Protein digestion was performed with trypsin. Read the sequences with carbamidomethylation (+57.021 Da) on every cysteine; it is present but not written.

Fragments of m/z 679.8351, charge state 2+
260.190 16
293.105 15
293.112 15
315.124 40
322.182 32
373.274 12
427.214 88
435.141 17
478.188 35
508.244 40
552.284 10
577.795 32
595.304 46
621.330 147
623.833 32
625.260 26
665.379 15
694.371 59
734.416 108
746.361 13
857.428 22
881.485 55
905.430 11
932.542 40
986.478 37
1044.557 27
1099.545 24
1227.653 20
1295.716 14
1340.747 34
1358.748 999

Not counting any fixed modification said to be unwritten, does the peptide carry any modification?
None.

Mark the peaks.
621.330 y5; 734.416 y6; 881.485 y7; 508.244 y4; 315.124 b3; 478.188 b4; 577.795 y9-H2O++; 322.182 y2; 1044.557 y8; 625.260 b5; 905.430 b8-NH3

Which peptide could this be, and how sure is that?
#1 ADQYFILADFR: very high, 99%

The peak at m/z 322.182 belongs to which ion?
m/z: 322.182 | Ion: y2 | Description: the last 2 residues (FR), charge 1+

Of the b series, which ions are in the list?
b3, b4 and b5.